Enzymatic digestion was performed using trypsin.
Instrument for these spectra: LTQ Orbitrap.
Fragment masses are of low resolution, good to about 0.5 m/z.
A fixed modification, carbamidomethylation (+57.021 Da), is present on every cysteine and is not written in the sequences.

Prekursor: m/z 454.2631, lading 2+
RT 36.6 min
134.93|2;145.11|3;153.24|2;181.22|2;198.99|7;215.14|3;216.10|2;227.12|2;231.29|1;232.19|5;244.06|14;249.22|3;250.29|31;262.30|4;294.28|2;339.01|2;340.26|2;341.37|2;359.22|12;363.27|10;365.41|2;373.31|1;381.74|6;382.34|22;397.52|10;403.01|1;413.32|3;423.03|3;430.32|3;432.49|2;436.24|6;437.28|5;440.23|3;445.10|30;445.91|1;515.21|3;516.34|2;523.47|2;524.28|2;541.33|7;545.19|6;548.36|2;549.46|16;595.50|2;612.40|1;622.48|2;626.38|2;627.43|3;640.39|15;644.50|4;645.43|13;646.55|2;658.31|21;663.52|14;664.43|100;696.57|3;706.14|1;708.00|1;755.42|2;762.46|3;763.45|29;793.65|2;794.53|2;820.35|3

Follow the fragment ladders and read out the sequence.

With a charge of 2+, the precursor at m/z 454.2631 amounts to 906.512 Da as a neutral molecule.

y series, read from the C-terminus, starting from water plus a proton (19.018):
y(n) 153.24: +134.22 = a gap of unknown composition
y(n) 250.29: +97.05 = P
y(n) 363.27: +112.98 = L/I
y(n) 549.46: +186.19 = a gap that fits W, or A + D, or E + G, or S + V (order open)
y(n) 664.43: +114.97 = D
y(n) 763.45: +99.02 = V
y(n) 820.35: +56.90 = G
Between the last y ion and the whole peptide (MH+): 87.17 = S

b ladder, read from the N-terminal end, beginning with a proton (1.007):
b2 145.11: +144.10 = a gap that fits G + S (order open)
b3 244.06: +98.95 = V
b4 359.22: +115.16 = D
b(n) 545.19: +185.97 = a gap that fits W, or A + D, or E + G, or S + V (order open)
b(n) 658.31: +113.12 = L/I
End of the b ladder to MH+ - H2O: 231.20 = a gap that fits A + C(+57.02) (order open)

From these steps alone: SGVD<gap 185.97>LP<gap 134.22>. Any L could be I.

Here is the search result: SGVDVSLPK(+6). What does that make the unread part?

The gap of 185.97 is VS, calculated 186.100.
The gap of 134.22 is K(+6), calculated 134.115.
Calculated mass 906.512 Da; observed 906.512 Da.

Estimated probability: 99%
Peak annotations: 145.11 b2, 153.24 y1, 232.19 y2-H2O, 244.06 b3, 250.29 y2, 359.22 b4, 363.27 y3, 382.34 y7++, 440.23 b5-H2O, 445.10 precursor-H2O++, 545.19 b6, 549.46 y5, 640.39 b7-H2O, 658.31 b7, 664.43 y6, 763.45 y7, 820.35 y8